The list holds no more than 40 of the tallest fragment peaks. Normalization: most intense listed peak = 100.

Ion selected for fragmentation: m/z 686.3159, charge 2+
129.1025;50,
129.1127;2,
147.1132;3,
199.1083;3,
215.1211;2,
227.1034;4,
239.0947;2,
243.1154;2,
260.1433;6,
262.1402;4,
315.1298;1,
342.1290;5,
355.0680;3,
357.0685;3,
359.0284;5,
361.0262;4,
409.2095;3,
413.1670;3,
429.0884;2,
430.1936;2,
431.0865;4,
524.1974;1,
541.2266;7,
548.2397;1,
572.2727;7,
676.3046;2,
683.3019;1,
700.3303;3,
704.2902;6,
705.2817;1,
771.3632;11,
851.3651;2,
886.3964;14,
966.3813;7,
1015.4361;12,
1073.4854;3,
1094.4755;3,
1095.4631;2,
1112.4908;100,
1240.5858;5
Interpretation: MKPEDAQYFDK
Confidence: firm
PTMs: none; Bonds covered: 10 of 10; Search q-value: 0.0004; Observed mass: 1370.617 Da
Peak assignments:
y1-H2O 129.1025
y1 147.1132
internal-PE-CO 199.1083
internal-PE 227.1034
b2-NH3 243.1154
b2 260.1433
y2 262.1402
internal-DAQ 315.1298
internal-PED 342.1290
y3 409.2095
internal-PEDA 413.1670
internal-PEDAQ 541.2266
y9-NH3^2 548.2397
y4 572.2727
y5-NH3 683.3019
y5 700.3303
internal-PEDAQY 704.2902
y6 771.3632
y7 886.3964
y8 1015.4361
y9-H2O 1094.4755
y9-NH3 1095.4631
y9 1112.4908
y10 1240.5858

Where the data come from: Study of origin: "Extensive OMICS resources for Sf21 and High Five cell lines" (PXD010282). Organisms in this study: Spodoptera frugiperda and Trichoplusia ni. The digestion used trypsin. Fragment peaks have been charge-reduced to 1+ wherever their charge could be determined.